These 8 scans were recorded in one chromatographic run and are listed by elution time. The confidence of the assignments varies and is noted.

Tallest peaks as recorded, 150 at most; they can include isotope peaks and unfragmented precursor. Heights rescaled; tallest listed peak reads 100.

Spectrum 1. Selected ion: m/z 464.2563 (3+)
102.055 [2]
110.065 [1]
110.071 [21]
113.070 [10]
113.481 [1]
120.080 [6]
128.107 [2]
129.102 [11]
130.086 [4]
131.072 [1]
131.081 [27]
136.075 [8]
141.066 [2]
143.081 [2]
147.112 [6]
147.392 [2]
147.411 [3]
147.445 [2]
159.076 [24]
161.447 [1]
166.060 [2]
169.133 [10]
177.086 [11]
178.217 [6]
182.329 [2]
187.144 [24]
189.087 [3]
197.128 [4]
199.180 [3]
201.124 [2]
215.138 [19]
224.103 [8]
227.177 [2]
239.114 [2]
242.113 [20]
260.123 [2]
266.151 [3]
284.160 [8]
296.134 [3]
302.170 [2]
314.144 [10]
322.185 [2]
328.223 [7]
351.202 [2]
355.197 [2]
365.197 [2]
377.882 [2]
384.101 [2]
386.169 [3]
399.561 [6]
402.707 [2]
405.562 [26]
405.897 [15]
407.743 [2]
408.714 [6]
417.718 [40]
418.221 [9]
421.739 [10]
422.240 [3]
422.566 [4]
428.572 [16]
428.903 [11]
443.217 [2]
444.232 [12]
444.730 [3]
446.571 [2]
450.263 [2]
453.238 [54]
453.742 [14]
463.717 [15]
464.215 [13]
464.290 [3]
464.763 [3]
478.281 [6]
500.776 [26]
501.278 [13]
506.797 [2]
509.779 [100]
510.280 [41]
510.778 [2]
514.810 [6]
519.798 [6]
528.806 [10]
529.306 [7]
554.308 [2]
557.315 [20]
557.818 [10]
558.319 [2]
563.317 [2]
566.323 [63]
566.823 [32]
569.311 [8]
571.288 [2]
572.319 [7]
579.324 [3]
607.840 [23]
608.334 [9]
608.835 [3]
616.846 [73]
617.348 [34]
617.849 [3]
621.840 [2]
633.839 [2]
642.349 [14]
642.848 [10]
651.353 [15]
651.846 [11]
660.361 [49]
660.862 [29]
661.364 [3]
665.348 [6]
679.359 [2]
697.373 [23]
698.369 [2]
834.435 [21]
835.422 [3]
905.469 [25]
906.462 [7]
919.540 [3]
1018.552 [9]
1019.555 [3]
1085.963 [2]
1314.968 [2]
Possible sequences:
* ASTLLAHQRVHTG (firm)
Identified fragments:
110.071 immonium H
131.081 a2
141.066 b2-H2O
159.076 b2
177.086 y2
187.144 int. TL-CO
189.087 int. ST
197.128 int. TL-H2O
199.180 int. LL-CO
215.138 int. TL
227.177 int. LL
239.114 int. HT
242.113 b3-H2O
260.123 b3
284.160 int. STL-H2O
296.134 y3-H2O
302.170 int. STL
314.144 y3
322.185 int. LAH
328.223 int. TLL
355.197 b4-H2O
377.882 y10+++
408.714 y7-H2O++
417.718 y7++
418.221 y7++ isotope
444.232 y8-H2O++
444.730 y8-H2O++ isotope
453.238 y8++
453.742 y8++ isotope
500.776 y9-H2O++
501.278 y9-H2O++ isotope
509.779 y9++
510.280 y9++ isotope
510.778 y9++ 2nd isotope
566.323 y10++
566.823 y10++ isotope
569.311 y5
607.840 b11++
608.334 b11++ isotope
608.835 b11++ 2nd isotope
616.846 y11++
617.348 y11++ isotope
617.849 y11++ 2nd isotope
651.353 y12-H2O++
651.846 y12-NH3++
660.361 y12++
660.862 y12++ isotope
661.364 y12++ 2nd isotope
679.359 y6-H2O
697.373 y6
698.369 y6 isotope
834.435 y7
905.469 y8
906.462 y8 isotope
1018.552 y9
1019.555 y9 isotope

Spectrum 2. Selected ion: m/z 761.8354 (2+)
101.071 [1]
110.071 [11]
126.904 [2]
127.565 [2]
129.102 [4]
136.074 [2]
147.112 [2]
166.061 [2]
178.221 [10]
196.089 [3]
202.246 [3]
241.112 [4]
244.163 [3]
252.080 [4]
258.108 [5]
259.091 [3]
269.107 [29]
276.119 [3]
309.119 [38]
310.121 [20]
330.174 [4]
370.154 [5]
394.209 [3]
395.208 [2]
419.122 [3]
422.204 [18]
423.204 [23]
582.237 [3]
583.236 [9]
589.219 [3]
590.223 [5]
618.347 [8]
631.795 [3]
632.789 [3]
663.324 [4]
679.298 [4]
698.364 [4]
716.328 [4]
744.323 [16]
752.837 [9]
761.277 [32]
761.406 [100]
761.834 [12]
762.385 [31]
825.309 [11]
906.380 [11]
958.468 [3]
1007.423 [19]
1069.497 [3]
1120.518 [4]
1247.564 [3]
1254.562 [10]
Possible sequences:
* MHTVKTPYEC(cam)QE (good)
Identified fragments:
101.071 immonium Q
110.071 immonium H
136.074 immonium Y
241.112 a2
258.108 y2-H2O
259.091 y2-NH3
269.107 b2
276.119 y2
370.154 b3
419.122 y3-NH3
679.298 b11-H2O++
698.364 b6
752.837 prec-H2O++
761.834 prec++
825.309 y6
958.468 b8
1069.497 b9-H2O
1247.564 b10
1254.562 y10

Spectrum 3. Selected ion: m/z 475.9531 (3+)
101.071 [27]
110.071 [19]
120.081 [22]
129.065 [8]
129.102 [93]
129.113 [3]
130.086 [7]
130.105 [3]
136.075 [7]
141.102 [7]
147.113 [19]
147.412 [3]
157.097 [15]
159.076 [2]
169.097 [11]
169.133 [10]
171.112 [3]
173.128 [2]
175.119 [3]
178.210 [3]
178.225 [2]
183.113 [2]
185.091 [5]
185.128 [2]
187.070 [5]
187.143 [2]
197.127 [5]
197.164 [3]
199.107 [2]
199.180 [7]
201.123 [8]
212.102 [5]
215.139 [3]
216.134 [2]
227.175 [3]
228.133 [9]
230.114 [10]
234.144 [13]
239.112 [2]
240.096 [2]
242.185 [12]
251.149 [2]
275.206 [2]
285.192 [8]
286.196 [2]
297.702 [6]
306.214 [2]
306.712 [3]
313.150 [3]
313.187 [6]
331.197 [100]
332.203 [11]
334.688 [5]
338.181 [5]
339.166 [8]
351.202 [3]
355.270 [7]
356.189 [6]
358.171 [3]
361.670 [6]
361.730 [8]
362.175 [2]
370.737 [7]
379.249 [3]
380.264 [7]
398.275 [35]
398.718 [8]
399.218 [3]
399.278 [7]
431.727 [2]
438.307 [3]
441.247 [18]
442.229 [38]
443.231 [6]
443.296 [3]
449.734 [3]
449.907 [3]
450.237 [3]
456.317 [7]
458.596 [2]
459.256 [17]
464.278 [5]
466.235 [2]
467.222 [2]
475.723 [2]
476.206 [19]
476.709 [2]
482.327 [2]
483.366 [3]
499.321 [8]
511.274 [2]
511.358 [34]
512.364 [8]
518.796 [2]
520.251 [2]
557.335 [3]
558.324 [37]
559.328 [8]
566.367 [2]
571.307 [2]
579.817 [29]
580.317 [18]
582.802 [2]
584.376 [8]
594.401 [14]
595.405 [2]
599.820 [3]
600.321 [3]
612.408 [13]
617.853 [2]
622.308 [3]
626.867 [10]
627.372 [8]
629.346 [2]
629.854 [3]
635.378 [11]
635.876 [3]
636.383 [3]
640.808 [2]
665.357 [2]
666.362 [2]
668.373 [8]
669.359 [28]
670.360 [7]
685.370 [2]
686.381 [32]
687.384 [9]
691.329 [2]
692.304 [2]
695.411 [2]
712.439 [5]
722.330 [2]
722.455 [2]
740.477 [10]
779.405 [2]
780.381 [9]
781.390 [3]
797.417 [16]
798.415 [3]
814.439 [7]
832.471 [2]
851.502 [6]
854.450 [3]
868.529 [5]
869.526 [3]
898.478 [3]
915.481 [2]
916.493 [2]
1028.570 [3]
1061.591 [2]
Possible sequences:
* GVKIITQQVQPSK (firm)
Identified fragments:
101.071 immonium Q
129.102 a2
130.086 y1-NH3
130.105 a2 isotope
147.113 y1
157.097 b2
185.091 int. PS
187.143 int. IT-CO
197.127 int. IT-H2O
199.180 int. II-CO
212.102 int. TQ-H2O
215.139 int. IT
216.134 y2-H2O
227.175 int. II
228.133 int. QV
230.114 int. TQ
234.144 y2
242.185 int. KI
285.192 b3
286.196 b3 isotope
297.702 b6-H2O++
313.150 int. QPS
313.187 y3-H2O
331.197 y3
332.203 y3 isotope
334.688 y6-H2O++
355.270 int. KII
356.189 int. QQV
358.171 int. TQQ
361.730 b7-H2O++
370.737 b7++
380.264 b4-H2O
398.275 b4
398.718 y7-H2O++
399.218 y7-H2O++ isotope
399.278 b4 isotope
441.247 y4-H2O
442.229 y4-NH3
443.231 y4-NH3 isotope
449.734 y8-NH3++
450.237 y8-NH3++ isotope
456.317 int. KIIT
459.256 y4
483.366 a5
511.358 b5
512.364 b5 isotope
558.324 y5
559.328 y5 isotope
594.401 b6-H2O
595.405 b6-H2O isotope
612.408 b6
626.867 y11-NH3++
627.372 y11-NH3++ isotope
635.378 y11++
635.876 y11++ isotope
636.383 y11++ 2nd isotope
668.373 y6-H2O
669.359 y6-NH3
670.360 y6-NH3 isotope
686.381 y6
687.384 y6 isotope
722.455 b7-H2O
797.417 y7-NH3
798.415 y7-NH3 isotope
814.439 y7
851.502 b8-NH3
868.529 b8
869.526 b8 isotope
915.481 y8
916.493 y8 isotope
1028.570 y9

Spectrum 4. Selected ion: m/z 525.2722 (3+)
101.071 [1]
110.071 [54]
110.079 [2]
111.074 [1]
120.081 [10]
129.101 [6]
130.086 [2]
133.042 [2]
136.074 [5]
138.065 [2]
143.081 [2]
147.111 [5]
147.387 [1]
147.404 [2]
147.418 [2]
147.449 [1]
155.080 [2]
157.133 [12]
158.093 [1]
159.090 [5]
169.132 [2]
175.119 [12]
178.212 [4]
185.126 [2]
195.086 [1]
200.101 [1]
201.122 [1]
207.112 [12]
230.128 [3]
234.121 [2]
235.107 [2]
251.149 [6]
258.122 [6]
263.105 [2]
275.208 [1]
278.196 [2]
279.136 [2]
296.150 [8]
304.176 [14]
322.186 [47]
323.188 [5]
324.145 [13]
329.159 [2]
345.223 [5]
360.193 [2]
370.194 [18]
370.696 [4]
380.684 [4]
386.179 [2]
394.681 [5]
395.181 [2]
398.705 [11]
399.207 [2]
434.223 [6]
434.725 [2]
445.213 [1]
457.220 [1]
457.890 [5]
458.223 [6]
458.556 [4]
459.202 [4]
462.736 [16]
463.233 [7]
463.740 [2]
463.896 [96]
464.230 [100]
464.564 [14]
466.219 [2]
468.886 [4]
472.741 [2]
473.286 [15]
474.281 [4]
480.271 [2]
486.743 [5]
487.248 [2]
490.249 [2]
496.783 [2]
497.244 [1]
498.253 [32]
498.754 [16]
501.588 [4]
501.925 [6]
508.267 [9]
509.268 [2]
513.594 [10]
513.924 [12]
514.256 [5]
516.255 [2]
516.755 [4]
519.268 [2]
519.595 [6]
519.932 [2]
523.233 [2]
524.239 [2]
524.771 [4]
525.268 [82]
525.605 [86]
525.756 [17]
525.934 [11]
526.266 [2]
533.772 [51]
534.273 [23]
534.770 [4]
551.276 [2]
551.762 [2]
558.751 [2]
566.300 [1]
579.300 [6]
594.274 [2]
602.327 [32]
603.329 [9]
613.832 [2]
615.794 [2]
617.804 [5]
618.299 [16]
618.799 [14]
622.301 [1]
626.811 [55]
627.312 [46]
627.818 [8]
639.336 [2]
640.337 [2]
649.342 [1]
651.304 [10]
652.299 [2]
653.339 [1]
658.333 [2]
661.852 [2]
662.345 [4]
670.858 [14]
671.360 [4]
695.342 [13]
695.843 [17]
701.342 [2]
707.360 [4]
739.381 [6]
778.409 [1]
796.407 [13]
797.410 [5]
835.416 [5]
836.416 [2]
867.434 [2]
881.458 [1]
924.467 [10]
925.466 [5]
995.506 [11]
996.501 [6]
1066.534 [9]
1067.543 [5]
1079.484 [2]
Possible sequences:
* ALHWAAGAGHEQAVR (firm)
Identified fragments:
101.071 immonium Q
110.071 immonium H
111.074 immonium H isotope
143.081 int. AA
157.133 a2
158.093 y1-NH3
159.090 immonium W
175.119 y1
185.126 b2
195.086 int. GH
200.101 int. QA
230.128 int. WA-CO
251.149 int. LH
258.122 int. WA
296.150 int. HW-CO
304.176 b3-H2O
322.186 b3
323.188 b3 isotope
324.145 int. HW
329.159 int. WAA
345.223 y3
370.194 y6++
370.696 y6++ isotope
386.179 int. WAAG
395.181 int. HWA
398.705 y7++
399.207 y7++ isotope
434.223 y8++
434.725 y8++ isotope
462.736 y9++
463.233 y9++ isotope
463.740 y9++ 2nd isotope
463.896 y13+++
464.230 y13+++ isotope
464.564 y13+++ 2nd isotope
466.219 int. HWAA
473.286 y4
474.281 y4 isotope
480.271 a4
486.743 b10++
487.248 b10++ isotope
490.249 b4-H2O
498.253 y10++
498.754 y10++ isotope
501.588 y14+++
501.925 y14+++ isotope
508.267 b4
509.268 b4 isotope
519.268 prec-H2O+++
519.595 prec-NH3+++
519.932 prec-NH3+++ isotope
525.268 prec+++
525.605 prec+++ isotope
525.934 prec+++ 2nd isotope
526.266 prec+++ 3rd isotope
533.772 y11++
534.273 y11++ isotope
534.770 y11++ 2nd isotope
579.300 b5
602.327 y5
603.329 y5 isotope
617.804 y12-H2O++
618.299 y12-NH3++
618.799 y12-NH3++ isotope
626.811 y12++
627.312 y12++ isotope
627.818 y12++ 2nd isotope
695.342 y13++
695.843 y13++ isotope
707.360 b7
739.381 y6
778.409 b8
796.407 y7
797.410 y7 isotope
835.416 b9
836.416 b9 isotope
867.434 y8
924.467 y9
925.466 y9 isotope
995.506 y10
996.501 y10 isotope
1066.534 y11
1067.543 y11 isotope

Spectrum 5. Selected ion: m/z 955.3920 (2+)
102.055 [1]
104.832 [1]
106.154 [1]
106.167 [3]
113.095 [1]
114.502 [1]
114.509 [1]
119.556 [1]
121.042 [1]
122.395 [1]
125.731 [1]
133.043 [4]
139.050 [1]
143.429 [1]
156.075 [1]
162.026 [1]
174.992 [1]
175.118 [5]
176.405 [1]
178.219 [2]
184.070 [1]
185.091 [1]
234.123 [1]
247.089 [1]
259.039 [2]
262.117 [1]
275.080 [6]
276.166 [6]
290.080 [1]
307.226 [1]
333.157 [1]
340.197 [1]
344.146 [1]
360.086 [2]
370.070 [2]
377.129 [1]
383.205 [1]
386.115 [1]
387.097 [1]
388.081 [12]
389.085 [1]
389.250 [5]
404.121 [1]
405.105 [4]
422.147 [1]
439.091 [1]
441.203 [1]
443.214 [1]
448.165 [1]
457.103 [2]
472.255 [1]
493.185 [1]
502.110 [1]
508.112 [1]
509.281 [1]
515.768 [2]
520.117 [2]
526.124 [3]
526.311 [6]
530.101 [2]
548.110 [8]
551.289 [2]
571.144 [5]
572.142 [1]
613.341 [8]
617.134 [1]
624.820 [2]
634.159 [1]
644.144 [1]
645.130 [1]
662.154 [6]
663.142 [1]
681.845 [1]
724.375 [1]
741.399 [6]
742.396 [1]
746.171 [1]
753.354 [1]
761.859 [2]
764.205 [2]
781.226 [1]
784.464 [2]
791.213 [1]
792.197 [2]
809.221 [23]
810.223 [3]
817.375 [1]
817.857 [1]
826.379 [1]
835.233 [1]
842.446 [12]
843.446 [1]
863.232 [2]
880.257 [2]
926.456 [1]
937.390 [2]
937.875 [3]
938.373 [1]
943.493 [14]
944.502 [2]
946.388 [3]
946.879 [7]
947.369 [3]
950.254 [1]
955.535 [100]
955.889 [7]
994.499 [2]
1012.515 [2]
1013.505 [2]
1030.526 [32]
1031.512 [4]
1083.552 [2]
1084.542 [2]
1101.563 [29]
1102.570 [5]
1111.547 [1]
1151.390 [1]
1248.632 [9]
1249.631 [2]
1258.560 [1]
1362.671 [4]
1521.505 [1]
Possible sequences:
* C(pyrocam)DEC(cam)NFASTTQSHLTR (fair)
Identified fragments:
102.055 immonium E
133.043 immonium C(cam)
175.118 y1
234.123 int. NF-CO
247.089 int. C(cam)N-CO
259.039 b2
262.117 int. NF
275.080 int. C(cam)N
276.166 y2
290.080 int. EC(cam)
333.157 int. NFA
360.086 a3
370.070 b3-H2O
386.115 int. EC(cam)N-H2O
387.097 int. DEC(cam)-H2O
388.081 b3
389.085 b3 isotope
389.250 y3
404.121 int. EC(cam)N
405.105 int. DEC(cam)
422.147 int. C(cam)NF
472.255 y8++
493.185 int. C(cam)NFA
509.281 y4-NH3
515.768 y9++
520.117 a4
526.311 y4
530.101 b4-H2O
548.110 b4
551.289 y10++
613.341 y5
624.820 y11++
634.159 a5
644.144 b5-H2O
645.130 b5-NH3
662.154 b5
681.845 y12++
724.375 y6-NH3
741.399 y6
742.396 y6 isotope
761.859 y13++
781.226 a6
791.213 b6-H2O
792.197 b6-NH3
809.221 b6
810.223 b6 isotope
817.375 y14-H2O++
817.857 y14-NH3++
826.379 y14++
842.446 y7
843.446 y7 isotope
863.232 b7-NH3
880.257 b7
943.493 y8
944.502 y8 isotope
946.388 prec-H2O++
946.879 prec-NH3++
947.369 prec-NH3++ isotope
1012.515 y9-H2O
1013.505 y9-NH3
1030.526 y9
1083.552 y10-H2O
1084.542 y10-NH3
1101.563 y10
1102.570 y10 isotope
1248.632 y11
1249.631 y11 isotope
1362.671 y12

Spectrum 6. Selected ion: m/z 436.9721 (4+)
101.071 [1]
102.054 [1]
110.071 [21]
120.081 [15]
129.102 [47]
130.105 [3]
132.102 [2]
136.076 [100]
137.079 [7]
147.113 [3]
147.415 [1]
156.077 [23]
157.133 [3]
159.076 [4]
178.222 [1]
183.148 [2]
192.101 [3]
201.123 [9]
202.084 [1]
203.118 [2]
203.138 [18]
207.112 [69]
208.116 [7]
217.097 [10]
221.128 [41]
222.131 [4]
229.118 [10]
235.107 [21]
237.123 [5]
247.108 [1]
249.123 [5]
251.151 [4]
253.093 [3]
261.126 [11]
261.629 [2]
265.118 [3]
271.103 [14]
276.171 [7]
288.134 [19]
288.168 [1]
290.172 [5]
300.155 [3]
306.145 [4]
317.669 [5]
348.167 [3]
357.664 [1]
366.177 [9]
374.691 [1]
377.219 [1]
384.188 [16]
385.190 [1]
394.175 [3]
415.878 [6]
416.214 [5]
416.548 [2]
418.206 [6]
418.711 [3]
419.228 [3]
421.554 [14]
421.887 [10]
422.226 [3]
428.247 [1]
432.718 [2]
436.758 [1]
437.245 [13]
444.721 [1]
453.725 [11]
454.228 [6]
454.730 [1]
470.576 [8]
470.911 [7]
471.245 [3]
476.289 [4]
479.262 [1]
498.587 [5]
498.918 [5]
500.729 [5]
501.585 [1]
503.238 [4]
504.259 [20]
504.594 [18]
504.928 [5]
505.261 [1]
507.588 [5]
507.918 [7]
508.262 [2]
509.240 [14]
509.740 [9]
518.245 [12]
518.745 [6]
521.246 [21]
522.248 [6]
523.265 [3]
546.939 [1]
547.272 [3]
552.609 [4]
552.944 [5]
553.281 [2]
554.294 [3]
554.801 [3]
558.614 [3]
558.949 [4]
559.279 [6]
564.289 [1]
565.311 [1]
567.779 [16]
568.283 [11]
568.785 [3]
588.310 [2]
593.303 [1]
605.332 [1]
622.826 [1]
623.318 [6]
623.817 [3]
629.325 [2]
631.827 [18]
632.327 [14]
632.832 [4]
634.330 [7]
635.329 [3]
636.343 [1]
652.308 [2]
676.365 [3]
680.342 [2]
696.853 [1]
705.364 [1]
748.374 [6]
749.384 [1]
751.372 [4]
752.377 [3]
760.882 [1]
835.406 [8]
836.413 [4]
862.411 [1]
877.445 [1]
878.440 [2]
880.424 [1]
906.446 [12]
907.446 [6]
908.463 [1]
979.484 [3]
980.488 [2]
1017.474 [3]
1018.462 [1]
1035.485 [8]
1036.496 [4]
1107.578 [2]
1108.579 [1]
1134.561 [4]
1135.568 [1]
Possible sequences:
* AYTFKVEASNLHLDH (firm)
Identified fragments:
102.054 immonium E
110.071 immonium H
120.081 immonium F
136.076 immonium Y
137.079 immonium Y isotope
156.077 y1
159.076 int. AS
201.123 int. VE-CO
202.084 int. SN
207.112 a2
208.116 a2 isotope
217.097 b2-H2O
221.128 int. TF-CO
222.131 int. TF-CO isotope
229.118 int. VE
235.107 b2
237.123 int. YT-CO
247.108 int. YT-H2O
249.123 int. TF
251.151 int. LH
253.093 y2-H2O
261.126 y4++
261.629 y4++ isotope
265.118 int. YT
271.103 y2
276.171 int. FK
300.155 int. VEA
317.669 y5++
366.177 y3-H2O
374.691 y6++
377.219 int. TFK
384.188 y3
385.190 y3 isotope
418.206 y7++
418.711 y7++ isotope
421.554 y11+++
421.887 y11+++ isotope
422.226 y11+++ 2nd isotope
428.247 int. KVEA
432.718 prec-NH3++++
444.721 y8-H2O++
453.725 y8++
454.228 y8++ isotope
454.730 y8++ 2nd isotope
470.576 y12+++
470.911 y12+++ isotope
471.245 y12+++ 2nd isotope
476.289 int. TFKV
479.262 int. LHLD
503.238 y4-H2O
504.259 y13+++
504.594 y13+++ isotope
504.928 y13+++ 2nd isotope
505.261 y13+++ 3rd isotope
509.240 y9-H2O++
509.740 y9-H2O++ isotope
518.245 y9++
518.745 y9++ isotope
521.246 y4
522.248 y4 isotope
547.272 b10-H2O++
558.614 y14+++
558.949 y14+++ isotope
559.279 y14+++ 2nd isotope
567.779 y10++
568.283 y10++ isotope
568.785 y10++ 2nd isotope
593.303 b5-H2O
622.826 y11-H2O++
623.318 y11-NH3++
623.817 y11-NH3++ isotope
631.827 y11++
632.327 y11++ isotope
632.832 y11++ 2nd isotope
634.330 y5
635.329 y5 isotope
696.853 y12-NH3++
705.364 y12++
748.374 y6
749.384 y6 isotope
835.406 y7
836.413 y7 isotope
906.446 y8
907.446 y8 isotope
908.463 y8 2nd isotope
979.484 b9-H2O
980.488 b9-H2O isotope
1017.474 y9-H2O
1018.462 y9-NH3
1035.485 y9
1036.496 y9 isotope
1134.561 y10
1135.568 y10 isotope

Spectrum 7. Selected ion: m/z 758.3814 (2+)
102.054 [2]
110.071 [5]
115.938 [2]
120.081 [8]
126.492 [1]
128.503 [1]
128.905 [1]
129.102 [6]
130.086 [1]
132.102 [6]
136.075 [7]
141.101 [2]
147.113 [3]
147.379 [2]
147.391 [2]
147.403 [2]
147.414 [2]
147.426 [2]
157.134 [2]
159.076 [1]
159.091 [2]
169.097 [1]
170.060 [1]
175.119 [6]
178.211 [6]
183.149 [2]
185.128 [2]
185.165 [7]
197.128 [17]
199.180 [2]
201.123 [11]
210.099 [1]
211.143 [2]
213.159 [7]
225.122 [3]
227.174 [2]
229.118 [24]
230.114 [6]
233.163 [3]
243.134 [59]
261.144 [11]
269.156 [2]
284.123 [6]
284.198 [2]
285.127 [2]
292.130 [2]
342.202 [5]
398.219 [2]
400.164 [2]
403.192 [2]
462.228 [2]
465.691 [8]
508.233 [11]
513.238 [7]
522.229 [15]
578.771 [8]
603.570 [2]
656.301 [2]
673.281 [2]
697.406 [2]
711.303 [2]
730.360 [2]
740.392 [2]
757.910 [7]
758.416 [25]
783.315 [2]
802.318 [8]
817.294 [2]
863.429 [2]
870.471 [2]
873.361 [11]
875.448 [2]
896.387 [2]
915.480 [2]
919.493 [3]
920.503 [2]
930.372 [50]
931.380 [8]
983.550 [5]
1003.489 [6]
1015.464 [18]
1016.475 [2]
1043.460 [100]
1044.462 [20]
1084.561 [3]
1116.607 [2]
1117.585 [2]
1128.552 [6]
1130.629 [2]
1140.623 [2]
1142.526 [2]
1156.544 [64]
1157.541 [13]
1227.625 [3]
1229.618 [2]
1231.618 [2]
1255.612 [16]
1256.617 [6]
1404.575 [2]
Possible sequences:
* IFHDC(cam)EAGLLVEL (firm)
Identified fragments:
102.054 immonium E
110.071 immonium H
120.081 immonium F
132.102 y1
185.165 int. LV-CO
199.180 int. LL-CO
201.123 int. VE-CO
213.159 int. LV
227.174 int. LL
229.118 int. VE
233.163 a2
243.134 y2-H2O
261.144 y2
284.198 int. GLL
342.202 y3-H2O
398.219 b3
400.164 int. FHD
465.691 b8++
522.229 b9++
578.771 b10++
673.281 b5
802.318 b6
873.361 b7
930.372 b8
931.380 b8 isotope
1015.464 a9
1016.475 a9 isotope
1043.460 b9
1044.462 b9 isotope
1128.552 a10
1156.544 b10
1157.541 b10 isotope
1227.625 a11
1255.612 b11
1256.617 b11 isotope

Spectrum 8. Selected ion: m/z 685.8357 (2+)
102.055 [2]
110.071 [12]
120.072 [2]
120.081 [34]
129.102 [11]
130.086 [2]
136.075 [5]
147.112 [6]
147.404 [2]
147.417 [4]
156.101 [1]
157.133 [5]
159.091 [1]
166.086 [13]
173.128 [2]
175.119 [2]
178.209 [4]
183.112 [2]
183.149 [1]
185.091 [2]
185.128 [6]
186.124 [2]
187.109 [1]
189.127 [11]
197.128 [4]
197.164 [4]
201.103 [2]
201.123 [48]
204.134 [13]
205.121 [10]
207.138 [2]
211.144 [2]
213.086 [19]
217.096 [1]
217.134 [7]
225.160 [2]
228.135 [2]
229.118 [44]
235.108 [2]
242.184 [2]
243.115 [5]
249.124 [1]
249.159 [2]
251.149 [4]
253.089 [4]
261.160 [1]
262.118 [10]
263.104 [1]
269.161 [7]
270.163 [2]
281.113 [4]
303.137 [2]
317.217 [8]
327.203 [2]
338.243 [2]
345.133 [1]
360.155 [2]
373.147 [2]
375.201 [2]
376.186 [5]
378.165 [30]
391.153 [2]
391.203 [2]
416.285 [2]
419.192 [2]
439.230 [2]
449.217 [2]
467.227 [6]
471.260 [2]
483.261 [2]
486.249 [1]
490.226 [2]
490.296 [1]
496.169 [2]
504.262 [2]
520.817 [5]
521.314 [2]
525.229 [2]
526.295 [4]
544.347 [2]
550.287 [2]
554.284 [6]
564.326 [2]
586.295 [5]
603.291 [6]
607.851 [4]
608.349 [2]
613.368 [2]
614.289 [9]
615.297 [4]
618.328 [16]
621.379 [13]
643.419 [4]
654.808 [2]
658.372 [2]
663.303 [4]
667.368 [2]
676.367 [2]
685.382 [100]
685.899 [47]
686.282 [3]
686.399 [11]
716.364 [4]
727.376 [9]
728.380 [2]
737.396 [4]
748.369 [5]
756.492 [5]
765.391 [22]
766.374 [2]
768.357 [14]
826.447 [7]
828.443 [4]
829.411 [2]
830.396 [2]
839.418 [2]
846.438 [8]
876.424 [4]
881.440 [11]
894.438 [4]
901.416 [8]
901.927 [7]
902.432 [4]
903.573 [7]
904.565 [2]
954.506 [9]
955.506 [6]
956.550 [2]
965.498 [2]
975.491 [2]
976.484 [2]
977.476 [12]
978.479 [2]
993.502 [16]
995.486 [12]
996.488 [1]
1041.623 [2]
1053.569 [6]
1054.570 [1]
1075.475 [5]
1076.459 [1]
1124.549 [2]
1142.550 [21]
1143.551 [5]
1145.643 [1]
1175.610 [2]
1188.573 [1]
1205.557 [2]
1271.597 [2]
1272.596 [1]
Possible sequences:
* VEFNLKDFPDF (firm)
Identified fragments:
102.055 immonium E
120.081 immonium F
166.086 y1
185.091 int. PD-CO
201.123 a2
213.086 int. PD
228.135 int. NL
229.118 b2
242.184 int. LK
262.118 int. FN
263.104 y2-H2O
281.113 y2
360.155 y3-H2O
375.201 int. FNL
376.186 b3
378.165 y3
391.203 int. KDF
471.260 int. NLKD
490.226 b4
525.229 y4
768.357 y6
829.411 b7-NH3
846.438 b7
881.440 y7
965.498 a8
975.491 b8-H2O
976.484 b8-NH3
977.476 y8-H2O
978.479 y8-H2O isotope
993.502 b8
995.486 y8
996.488 y8 isotope
1124.549 y9-H2O
1142.550 y9
1143.551 y9 isotope
1271.597 y10
1272.596 y10 isotope

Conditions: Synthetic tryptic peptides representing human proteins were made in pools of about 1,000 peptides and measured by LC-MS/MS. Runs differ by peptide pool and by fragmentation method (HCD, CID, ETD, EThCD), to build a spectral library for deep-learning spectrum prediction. Precursors were fragmented using HCD; instrument: Orbitrap Fusion ETD. The peptides are synthetic standards.